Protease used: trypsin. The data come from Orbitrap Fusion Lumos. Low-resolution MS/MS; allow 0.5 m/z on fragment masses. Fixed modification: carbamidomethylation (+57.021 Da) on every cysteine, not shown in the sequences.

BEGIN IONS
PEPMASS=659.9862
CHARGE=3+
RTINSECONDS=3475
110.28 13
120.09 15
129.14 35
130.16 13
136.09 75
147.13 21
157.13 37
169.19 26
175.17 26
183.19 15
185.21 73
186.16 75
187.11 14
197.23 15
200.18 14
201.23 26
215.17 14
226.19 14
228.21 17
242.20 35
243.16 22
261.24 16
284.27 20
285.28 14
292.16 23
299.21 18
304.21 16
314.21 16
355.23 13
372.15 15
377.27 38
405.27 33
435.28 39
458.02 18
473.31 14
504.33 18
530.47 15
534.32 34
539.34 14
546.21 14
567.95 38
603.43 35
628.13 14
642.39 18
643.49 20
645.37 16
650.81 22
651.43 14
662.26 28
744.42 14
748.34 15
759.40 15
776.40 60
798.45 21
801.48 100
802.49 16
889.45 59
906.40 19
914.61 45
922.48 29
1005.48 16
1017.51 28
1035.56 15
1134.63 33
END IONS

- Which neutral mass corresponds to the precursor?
  1976.937 Da = 3 × (m/z − 1.00728).

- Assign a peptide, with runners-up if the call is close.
  GQIQENQYQLNQVMER (confident, 99%)

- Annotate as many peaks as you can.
  136.09: imm(Y), 157.13: y1-18, 175.17: y1, 186.16: b2, 299.21: b3, 304.21: y2, 435.28: y3, 534.32: y4, 642.39: a6, 645.37: y5-17, 662.26: y5, 759.40: y6-17, 776.40: y6, 798.45: b7, 889.45: y7, 1017.51: y8

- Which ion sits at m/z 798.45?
  m/z 798.45 is b7: the first 7 residues (GQIQENQ), charge 1+.